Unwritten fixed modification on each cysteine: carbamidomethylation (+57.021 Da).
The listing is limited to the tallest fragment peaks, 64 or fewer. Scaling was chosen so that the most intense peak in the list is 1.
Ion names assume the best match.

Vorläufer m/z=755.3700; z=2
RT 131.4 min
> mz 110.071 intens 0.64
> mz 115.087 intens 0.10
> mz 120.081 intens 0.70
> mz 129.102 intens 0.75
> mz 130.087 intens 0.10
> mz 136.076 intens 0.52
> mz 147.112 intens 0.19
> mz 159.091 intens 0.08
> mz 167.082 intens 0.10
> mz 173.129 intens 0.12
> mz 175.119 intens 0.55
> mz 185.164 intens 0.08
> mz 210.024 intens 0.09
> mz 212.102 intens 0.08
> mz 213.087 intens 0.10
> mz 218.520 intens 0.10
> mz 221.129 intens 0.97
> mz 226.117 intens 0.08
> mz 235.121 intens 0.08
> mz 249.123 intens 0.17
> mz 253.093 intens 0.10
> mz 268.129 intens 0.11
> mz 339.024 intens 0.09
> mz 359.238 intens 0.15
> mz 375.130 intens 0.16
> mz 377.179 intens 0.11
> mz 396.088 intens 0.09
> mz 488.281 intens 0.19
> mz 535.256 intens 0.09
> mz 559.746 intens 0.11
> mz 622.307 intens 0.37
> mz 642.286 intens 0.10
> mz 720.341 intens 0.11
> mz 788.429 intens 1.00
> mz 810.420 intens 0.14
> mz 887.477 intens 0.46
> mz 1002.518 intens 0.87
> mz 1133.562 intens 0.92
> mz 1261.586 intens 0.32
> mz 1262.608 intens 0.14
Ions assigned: y1+ = 175.119, y3+ = 359.238, y4+ = 488.281, y7+ = 788.429, y9+ = 1002.518, y10+ = 1133.562, b2+ = 249.123, b3+ = 377.179, y11-H2O++ = 622.307, a2+ = 221.129, int QMD = 375.130, immonium F = 120.081
Match: TFQMDVSNVEAIR
Certainty: 0.99
Formula: C64H104N18O22S
Intensity explained: 55%
From protein: Synemin (SYNM, O15061)
Measured neutral mass: 1508.725 Da

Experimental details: Sample organism: Homo sapiens. The sample: material: saphenous vein tissue; clinical group: normal saphenous vein; extract: 4 M guanidine hydrochloride extract. Precursors were fragmented using HCD.